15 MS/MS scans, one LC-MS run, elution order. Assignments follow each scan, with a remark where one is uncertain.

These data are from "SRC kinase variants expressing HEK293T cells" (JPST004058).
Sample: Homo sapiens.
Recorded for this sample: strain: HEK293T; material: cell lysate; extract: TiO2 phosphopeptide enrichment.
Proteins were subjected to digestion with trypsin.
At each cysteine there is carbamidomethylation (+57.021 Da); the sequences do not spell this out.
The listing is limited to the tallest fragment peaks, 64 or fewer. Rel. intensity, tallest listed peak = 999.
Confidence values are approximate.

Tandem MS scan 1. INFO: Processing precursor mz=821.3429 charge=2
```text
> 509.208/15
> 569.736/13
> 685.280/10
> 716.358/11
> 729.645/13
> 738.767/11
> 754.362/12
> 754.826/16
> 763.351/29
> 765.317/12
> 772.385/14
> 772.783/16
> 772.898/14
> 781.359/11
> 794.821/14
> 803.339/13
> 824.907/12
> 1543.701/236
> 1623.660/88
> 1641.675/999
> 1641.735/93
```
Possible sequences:
1. S[Phospho]TNSHQSSTENELK, 15%
2. STNSHQS[Phospho]STENELK, 10%
3. STNS[Phospho]HQSSTENELK, 10%
4. STNSHQSS[Phospho]TENELK, 10%
Annotated peaks for the leading candidate:
y6-NH3+ 716.358
b5-H3PO4+ 509.208
parent+ 1641.675

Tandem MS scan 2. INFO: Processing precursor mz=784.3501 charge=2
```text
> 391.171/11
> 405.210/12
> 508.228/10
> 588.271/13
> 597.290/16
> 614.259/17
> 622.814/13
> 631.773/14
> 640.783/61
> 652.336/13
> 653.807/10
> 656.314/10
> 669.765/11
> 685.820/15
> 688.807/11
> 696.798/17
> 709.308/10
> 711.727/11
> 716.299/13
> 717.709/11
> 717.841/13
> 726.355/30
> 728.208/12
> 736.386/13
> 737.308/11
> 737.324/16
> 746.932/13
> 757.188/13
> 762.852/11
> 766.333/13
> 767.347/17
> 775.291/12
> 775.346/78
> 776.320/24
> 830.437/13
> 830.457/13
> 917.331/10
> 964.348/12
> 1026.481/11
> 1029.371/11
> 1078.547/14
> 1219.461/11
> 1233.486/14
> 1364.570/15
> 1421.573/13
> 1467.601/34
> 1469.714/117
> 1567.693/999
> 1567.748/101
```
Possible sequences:
1. WTSQHS[Phospho]NTQTLGK, 55%
2. WTSQHSNT[Phospho]QTLGK, 20%
3. WTSQHSNTQT[Phospho]LGK, 10%
Protein match: La-related protein 1 (LARP1, Q6PKG0)
Annotated peaks for the leading candidate:
y11++ 640.783
b11+ 1364.570
b12+ 1421.573
y8-H3PO4+ 830.437
y10-H2O++ 588.271
y11-H2O++ 631.773
b6-H3PO4+ 709.308
b10-H2O+ 1233.486
parent-H2O++ 775.346
parent+ 1567.693

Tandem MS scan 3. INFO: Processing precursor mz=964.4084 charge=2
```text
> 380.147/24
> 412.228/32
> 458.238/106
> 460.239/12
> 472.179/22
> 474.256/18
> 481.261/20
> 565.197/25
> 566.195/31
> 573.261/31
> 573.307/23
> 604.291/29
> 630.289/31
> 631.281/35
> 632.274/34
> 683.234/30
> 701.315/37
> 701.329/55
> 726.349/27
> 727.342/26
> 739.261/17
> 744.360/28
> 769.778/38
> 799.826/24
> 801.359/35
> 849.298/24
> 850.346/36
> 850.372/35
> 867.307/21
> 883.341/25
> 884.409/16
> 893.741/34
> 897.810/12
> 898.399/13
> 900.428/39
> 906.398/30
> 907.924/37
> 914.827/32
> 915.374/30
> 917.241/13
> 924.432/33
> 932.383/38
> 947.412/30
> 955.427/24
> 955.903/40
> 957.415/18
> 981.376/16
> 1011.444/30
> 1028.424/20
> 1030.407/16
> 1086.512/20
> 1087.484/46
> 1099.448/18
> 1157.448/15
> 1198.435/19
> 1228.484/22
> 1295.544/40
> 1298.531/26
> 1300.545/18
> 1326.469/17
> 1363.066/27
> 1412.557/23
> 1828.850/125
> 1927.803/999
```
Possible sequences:
1. ASATSVSS[Phospho]AGEQAAGDPEGR, 75%
2. ASATSVS[Phospho]SAGEQAAGDPEGR, 10%
Protein match: Pantothenate kinase 2, mitochondrial (PANK2, Q9BZ23)
Annotated peaks for the leading candidate:
y4+ 458.238
y5+ 573.261
y6+ 630.289
y7+ 701.315
y9+ 900.428
b7+ 604.291
b14+ 1298.531
y10-H2O+ 1011.444
b9-H3PO4+ 744.360
b10-H3PO4+ 801.359
parent-NH3++ 955.903
parent+ 1927.803

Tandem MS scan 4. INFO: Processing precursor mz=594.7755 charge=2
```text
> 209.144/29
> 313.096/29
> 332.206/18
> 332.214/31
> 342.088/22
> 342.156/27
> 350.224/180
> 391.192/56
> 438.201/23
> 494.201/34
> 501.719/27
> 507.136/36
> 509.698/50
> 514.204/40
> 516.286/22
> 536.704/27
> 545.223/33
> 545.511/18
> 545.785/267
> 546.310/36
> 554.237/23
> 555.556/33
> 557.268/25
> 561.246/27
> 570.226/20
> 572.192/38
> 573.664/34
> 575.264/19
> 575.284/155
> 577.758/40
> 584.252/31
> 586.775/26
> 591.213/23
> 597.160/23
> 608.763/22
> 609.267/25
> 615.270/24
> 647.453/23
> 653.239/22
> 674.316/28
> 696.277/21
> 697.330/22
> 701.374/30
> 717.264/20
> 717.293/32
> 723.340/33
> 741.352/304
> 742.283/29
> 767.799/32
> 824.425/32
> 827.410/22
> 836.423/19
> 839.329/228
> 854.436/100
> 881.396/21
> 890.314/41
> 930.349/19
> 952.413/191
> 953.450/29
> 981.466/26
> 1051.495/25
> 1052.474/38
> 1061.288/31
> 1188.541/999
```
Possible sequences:
1. HVIPS[Phospho]PSTDR, 98%
Calculated mass: 1187.5336 Da; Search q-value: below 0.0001; Protein match: S phase cyclin A-associated protein in the endoplasmic reticulum (SCAPER, Q9BY12); Order taken from the database: P6-S7, T8-R10
Annotated peaks:
y3+ 391.192
y5+ 575.284
y6+ 742.283
y7+ 839.329
y8+ 952.413
y9+ 1051.495
b3+ 350.224
y5-H2O+ 557.268
y7-H3PO4+ 741.352
y8-H3PO4+ 854.436
b3-H2O+ 332.206
b5-H3PO4+ 516.286
b8-H2O+ 881.396
a2+ 209.144
parent-H3PO4++ 545.785

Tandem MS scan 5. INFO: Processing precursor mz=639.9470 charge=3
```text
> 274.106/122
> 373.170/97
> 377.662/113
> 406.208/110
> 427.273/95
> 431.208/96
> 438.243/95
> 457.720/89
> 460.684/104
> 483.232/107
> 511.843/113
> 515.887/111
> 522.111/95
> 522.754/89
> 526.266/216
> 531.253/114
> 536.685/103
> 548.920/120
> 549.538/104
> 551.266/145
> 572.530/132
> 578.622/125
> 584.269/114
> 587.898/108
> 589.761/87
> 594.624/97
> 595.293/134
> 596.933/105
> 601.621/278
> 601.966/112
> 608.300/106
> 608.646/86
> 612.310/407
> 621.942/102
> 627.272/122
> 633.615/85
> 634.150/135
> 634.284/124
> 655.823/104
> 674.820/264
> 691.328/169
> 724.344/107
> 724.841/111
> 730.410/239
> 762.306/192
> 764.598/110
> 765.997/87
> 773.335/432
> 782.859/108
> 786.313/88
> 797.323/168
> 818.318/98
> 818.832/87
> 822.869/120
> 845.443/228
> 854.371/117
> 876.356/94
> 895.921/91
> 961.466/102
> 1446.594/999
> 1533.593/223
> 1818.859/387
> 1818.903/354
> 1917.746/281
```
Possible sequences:
1. ESGVVAVS[Phospho]PEKSES[Phospho]PQK, 50%
2. ESGVVAVSPEKS[Phospho]ES[Phospho]PQK, 25%
3. ESGVVAVS[Phospho]PEKS[Phospho]ESPQK, 15%
Protein match: Msx2-interacting protein (SPEN, Q96T58)
Annotated peaks for the leading candidate:
y12+ 1446.594
y13++ 773.335
y14++ 822.869
y16+++ 596.933
b3+ 274.106
b4+ 373.170
y10-H3PO4++ 589.761
y13-H3PO4++ 724.344
y13-H3PO4++ 13C 724.841

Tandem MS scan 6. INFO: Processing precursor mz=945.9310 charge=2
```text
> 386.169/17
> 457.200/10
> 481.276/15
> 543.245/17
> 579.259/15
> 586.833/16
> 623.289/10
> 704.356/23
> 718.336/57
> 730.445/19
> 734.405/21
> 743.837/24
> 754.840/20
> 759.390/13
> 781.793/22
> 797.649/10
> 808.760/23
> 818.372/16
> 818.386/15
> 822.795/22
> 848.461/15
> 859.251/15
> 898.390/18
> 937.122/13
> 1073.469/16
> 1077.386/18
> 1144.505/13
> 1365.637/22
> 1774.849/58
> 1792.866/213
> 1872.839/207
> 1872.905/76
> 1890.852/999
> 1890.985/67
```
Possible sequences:
1. ENAAAPS[Phospho]PVRAPAPS[Phospho]PAK, 90%
Calculated mass: 1889.8438 Da; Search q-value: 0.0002; Protein match: Paralemmin-1 (PALM, O75781); Order taken from the database: E1-A4, P6-R10, P12-A13, P14-K18
Annotated peaks:
y5+ 579.259
y8+ 818.386
b4+ 386.169
b5+ 457.200
b10+ 1073.469
b11+ 1144.505
y5-H3PO4+ 481.276
y14-H3PO4++ 704.356
b7-H3PO4+ 623.289
parent+ 1890.852

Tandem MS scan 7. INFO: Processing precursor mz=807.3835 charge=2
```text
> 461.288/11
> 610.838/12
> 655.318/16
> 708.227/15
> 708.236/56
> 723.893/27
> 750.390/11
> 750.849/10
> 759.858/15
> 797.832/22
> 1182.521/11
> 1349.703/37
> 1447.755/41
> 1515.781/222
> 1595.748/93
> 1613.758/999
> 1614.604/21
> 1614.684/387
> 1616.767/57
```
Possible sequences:
1. S[Phospho]PESRPSVVYPSTK, 90%
Calculated mass: 1612.7498 Da; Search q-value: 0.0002; Protein match: Probable helicase with zinc finger domain (HELZ, P42694); Order taken from the database: S4-Y10, P11-K14
Annotated peaks:
y11++ 610.838
y12+ 1349.703
y13++ 723.893
b10+ 1182.521
parent+ 1613.758

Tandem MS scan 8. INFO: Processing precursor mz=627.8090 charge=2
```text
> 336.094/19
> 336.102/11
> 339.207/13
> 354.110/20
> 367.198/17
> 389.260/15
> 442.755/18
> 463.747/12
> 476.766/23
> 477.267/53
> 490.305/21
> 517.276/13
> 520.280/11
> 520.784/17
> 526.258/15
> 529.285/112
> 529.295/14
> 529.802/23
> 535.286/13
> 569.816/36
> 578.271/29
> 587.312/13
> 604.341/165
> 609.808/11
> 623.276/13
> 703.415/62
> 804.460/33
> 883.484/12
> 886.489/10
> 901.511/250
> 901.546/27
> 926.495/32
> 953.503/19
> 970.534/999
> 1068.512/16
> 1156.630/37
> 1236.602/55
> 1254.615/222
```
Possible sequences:
1. VSS[Phospho]PTVNTTLR, 98%
Calculated mass: 1253.6017 Da; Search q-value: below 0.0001; Protein match: Kinesin light chain 4 (KLC4, Q9NSK0); Order taken from the database: T8-R11
Annotated peaks:
y4+ 490.305
y5+ 604.341
y6+ 703.415
y7+ 804.460
y8+ 901.511
y9+ 1068.512
y10++ 578.271
b3+ 354.110
y5-NH3+ 587.312
y8-H2O+ 883.484
y9-H3PO4+ 970.534
y10-H3PO4++ 529.285
b3-H2O+ 336.094
parent+ 1254.615

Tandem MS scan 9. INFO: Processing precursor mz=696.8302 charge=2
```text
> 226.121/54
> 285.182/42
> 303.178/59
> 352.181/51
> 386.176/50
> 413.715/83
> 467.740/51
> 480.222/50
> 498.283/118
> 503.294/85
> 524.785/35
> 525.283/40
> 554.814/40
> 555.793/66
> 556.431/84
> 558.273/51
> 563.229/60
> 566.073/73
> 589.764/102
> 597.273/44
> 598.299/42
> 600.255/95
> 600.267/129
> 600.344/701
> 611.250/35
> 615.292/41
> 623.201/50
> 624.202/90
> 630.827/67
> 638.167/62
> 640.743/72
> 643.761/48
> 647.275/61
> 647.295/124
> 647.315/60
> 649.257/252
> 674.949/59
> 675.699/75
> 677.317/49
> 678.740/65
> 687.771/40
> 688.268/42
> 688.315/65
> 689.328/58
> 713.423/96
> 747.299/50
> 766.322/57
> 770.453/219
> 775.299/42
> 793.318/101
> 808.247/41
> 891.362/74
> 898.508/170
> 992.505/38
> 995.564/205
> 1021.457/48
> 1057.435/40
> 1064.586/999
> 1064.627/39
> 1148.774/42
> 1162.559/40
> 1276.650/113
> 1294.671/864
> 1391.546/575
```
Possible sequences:
1. TES[Phospho]PQGLPTVQR, 98%
Calculated mass: 1391.6446 Da; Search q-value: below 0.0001; Protein match: Zinc finger protein 40 (HIVEP1, P15822); Order taken from the database: T1-E2, T9-V10, Q11-R12
Annotated peaks:
y2+ 303.178
y4+ 503.294
y5+ 600.344
y6+ 713.423
y7+ 770.453
y8+ 898.508
y9+ 995.564
y9++ 498.283
y10+ 1162.559
b5+ 623.201
b7+ 793.318
y10-H3PO4+ 1064.586
b7-H2O+ 775.299
b10-H3PO4+ 992.505
parent-NH3++ 688.315

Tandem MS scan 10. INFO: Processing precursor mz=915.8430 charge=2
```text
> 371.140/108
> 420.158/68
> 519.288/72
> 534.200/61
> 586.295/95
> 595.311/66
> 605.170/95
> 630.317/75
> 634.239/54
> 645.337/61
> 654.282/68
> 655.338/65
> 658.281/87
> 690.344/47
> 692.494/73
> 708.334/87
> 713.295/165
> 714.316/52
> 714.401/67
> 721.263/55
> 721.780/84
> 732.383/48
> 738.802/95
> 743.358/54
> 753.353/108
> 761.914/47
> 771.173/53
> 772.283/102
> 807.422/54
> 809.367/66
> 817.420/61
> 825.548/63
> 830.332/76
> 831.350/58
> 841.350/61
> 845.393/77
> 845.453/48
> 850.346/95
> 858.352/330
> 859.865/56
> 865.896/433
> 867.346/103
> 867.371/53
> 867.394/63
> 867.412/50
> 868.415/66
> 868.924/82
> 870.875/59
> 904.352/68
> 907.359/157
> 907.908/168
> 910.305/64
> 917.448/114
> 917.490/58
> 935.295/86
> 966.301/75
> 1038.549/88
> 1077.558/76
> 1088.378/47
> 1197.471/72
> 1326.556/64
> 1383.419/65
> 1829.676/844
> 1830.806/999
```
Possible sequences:
1. EQMMNSS[Phospho]ISS[Phospho]GSGSLR, 45%
2. EQMMNSSIS[Phospho]S[Phospho]GSGSLR, 20%
3. EQMMNSS[Phospho]IS[Phospho]SGSGSLR, 5%
Annotated peaks for the leading candidate:
y5+ 519.288
y8+ 830.332
y11+ 1197.471
y13++ 721.780
b5+ 634.239
b6+ 721.263
b9+ 1088.378
y7-H3PO4+ 645.337
y9-H3PO4+ 845.453
b3-H2O+ 371.140

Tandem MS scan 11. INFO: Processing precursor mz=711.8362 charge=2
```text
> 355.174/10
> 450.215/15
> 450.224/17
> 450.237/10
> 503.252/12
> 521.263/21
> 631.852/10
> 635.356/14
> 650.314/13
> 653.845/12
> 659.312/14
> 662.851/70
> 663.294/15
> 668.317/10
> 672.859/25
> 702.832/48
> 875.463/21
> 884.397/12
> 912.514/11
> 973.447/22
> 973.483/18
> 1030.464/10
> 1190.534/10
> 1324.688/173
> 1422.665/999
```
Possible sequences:
1. [Gln->pyro-Glu]-QRSLGPS[Phospho]LATDKS, 75%
2. [Gln->pyro-Glu]-QRS[Phospho]LGPSLATDKS, 15%
Protein match: Thioredoxin-related transmembrane protein 1 (TMX1, Q9H3N1)
Annotated peaks for the leading candidate:
y4+ 450.215
y5+ 521.263
b3+ 355.174
b9+ 973.447
b12++ 659.312
y5-H2O+ 503.252
b8-H2O+ 884.397
b9-H3PO4+ 875.463
b12-H2O++ 650.314
parent-H3PO4++ 662.851
parent-H2O++ 702.832
parent+ 1422.665

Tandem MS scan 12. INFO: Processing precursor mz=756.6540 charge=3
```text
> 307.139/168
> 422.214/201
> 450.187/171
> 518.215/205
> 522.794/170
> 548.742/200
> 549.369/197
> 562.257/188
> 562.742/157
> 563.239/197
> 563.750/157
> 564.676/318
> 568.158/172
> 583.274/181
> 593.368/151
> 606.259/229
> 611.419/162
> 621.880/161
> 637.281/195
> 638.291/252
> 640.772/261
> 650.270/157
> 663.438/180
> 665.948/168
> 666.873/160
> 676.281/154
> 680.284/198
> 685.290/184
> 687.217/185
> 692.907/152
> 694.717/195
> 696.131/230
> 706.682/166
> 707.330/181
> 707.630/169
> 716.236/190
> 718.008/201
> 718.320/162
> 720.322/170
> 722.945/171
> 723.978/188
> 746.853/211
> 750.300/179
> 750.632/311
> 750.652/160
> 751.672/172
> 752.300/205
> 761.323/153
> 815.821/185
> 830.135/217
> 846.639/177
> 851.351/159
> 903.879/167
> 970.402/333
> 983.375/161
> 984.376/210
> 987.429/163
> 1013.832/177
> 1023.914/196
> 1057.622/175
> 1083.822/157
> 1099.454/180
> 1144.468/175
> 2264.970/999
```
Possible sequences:
1. KSSSGPVWS[Phospho]GASSACTS[Phospho]PAVGK, 30%
2. KSSS[Phospho]GPVWSGASSACTS[Phospho]PAVGK, 20%
3. KSS[Phospho]SGPVWSGASSACTS[Phospho]PAVGK, 15%
4. KS[Phospho]SSGPVWSGASSACTS[Phospho]PAVGK, 15%
Protein match: G2 and S phase-expressed protein 1 (GTSE1, Q9NYZ3)
Annotated peaks for the leading candidate:
y6+ 638.291
y8++ 450.187
y9+ 970.402
y11+ 1144.468
b11++ 562.742
b12++ 606.259
b14++ 685.290
b16++ 815.821
b19++ 983.375
b10-H2O++ 518.215
b13-H2O++ 640.772
b14-H2O++ 676.281
b20-H2O++ 1023.914
parent-H2O+++ 750.652
b11++ 13C 563.239

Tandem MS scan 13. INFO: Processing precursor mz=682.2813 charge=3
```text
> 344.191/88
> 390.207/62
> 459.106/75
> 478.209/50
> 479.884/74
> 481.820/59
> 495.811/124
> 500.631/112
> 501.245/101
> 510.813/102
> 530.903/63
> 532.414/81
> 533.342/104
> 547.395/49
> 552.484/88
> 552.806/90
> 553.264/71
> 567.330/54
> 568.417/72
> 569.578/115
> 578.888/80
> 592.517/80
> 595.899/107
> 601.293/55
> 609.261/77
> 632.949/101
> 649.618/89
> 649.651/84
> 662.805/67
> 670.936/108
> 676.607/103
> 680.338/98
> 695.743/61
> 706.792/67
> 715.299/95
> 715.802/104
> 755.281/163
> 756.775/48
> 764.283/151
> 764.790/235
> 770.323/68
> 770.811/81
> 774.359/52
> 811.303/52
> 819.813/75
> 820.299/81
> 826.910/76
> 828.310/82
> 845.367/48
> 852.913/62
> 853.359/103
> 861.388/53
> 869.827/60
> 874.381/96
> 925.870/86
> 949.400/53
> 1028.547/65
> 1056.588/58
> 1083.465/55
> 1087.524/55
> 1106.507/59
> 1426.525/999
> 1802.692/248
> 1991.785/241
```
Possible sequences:
1. ELFQTPGHTEES[Phospho]MTDDK, 40%
2. ELFQTPGHT[Phospho]EESMTDDK, 30%
3. ELFQT[Phospho]PGHTEESMTDDK, 15%
Protein match: Proliferation marker protein Ki-67 (MKI67, P46013)
Annotated peaks for the leading candidate:
y4+ 478.209
y5+ 609.261
y12+ 1426.525
y13++ 764.283
y14++ 828.310
y15+ 1802.692
b3+ 390.207
y13-H3PO4++ 715.299
y13-H2O++ 755.281
y14-NH3++ 819.813
y16-H2O++ 949.400
b5-H2O+ 601.293
parent-H3PO4+++ 649.618
parent-NH3+++ 676.607
y13-H3PO4++ 13C 715.802
y13++ 13C 764.790

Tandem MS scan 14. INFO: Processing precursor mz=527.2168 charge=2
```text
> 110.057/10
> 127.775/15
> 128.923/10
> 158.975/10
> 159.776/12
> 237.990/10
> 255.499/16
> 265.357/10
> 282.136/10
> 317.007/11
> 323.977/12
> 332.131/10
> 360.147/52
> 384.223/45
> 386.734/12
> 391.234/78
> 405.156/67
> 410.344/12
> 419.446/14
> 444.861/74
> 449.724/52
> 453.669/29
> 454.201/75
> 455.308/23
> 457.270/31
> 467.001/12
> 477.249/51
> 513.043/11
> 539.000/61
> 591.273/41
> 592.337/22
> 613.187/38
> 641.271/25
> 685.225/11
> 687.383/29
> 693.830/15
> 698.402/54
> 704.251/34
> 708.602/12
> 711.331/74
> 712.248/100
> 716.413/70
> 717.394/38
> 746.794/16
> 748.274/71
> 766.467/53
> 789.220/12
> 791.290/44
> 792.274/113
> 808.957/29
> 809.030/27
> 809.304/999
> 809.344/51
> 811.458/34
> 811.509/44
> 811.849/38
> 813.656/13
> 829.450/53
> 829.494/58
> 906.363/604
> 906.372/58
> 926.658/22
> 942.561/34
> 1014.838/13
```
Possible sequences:
1. FPPYY[Phospho]MR, 70%
2. FPPY[Phospho]YMR, 25%
Protein match: Y-box-binding protein 1 (YBX1, P67809)
Annotated peaks for the leading candidate:
y4+ 712.248
y5+ 809.304
y5++ 405.156
y6+ 906.363
b5+ 748.274
y5-NH3+ 792.274

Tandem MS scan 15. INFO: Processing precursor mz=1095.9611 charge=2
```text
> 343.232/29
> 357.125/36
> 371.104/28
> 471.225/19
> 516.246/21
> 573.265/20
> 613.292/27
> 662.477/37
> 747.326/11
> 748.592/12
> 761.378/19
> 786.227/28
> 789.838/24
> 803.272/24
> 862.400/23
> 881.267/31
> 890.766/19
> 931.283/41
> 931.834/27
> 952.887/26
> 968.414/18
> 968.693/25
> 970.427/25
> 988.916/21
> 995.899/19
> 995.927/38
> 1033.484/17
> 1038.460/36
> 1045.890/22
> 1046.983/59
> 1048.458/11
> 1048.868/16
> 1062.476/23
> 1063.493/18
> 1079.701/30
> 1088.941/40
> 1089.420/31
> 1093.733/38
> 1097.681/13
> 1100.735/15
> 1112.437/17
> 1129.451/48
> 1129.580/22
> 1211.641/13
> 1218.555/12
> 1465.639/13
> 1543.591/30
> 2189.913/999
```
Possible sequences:
1. TVSQQS[Phospho]FDGVSLDSSGPEDR, 60%
2. TVS[Phospho]QQSFDGVSLDSSGPEDR, 20%
3. T[Phospho]VSQQSFDGVSLDSSGPEDR, 5%
Protein match: Bridge-like lipid transfer protein family member 3A (BLTP3A, Q6BDS2)
Annotated peaks for the leading candidate:
y4+ 516.246
y5+ 573.265
y7+ 747.326
y10+ 1062.476
y12+ 1218.555
y18++ 995.899
b10+ 1129.451
b6-H3PO4+ 613.292
b10-NH3+ 1112.437
parent-H3PO4++ 1046.983